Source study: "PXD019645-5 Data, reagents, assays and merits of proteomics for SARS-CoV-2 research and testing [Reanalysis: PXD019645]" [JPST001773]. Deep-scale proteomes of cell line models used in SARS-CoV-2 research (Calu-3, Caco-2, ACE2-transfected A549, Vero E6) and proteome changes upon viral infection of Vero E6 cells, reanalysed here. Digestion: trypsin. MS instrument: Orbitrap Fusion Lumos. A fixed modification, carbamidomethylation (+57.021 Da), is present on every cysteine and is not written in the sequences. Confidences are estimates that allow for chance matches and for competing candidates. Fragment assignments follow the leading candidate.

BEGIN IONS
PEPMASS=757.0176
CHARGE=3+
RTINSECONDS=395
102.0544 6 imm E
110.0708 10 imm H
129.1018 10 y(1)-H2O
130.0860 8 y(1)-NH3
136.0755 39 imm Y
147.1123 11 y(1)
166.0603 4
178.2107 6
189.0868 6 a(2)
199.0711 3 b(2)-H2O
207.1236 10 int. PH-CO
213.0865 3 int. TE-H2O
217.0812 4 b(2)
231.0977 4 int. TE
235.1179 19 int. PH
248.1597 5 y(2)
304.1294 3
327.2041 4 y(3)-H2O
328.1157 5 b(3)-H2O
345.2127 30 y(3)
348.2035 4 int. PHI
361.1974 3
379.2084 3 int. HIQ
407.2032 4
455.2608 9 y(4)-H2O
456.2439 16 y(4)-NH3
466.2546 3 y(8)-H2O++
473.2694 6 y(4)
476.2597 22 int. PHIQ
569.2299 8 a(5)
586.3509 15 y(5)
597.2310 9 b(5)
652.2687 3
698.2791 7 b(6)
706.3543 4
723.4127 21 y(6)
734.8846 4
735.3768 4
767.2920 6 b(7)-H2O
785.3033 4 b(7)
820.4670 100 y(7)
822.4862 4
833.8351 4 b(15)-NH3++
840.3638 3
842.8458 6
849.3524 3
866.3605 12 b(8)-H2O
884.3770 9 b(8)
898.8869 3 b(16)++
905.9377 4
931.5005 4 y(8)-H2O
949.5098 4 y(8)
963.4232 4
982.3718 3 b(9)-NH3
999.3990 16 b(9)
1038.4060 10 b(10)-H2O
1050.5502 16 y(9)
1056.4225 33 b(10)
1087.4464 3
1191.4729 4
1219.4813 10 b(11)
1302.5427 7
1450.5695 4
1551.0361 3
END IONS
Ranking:
#1 DTENHTSVDGYTEPHIQPTK (0.99)
PTMs: none; Chemical formula: C96H145N27O37; Precursor mass error: +0.7 ppm; Bonds covered: 16 of 19; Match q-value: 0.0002; Precursor neutral mass: 2268.031 Da; Order not shown by the fragments: D1-T2, E3-H5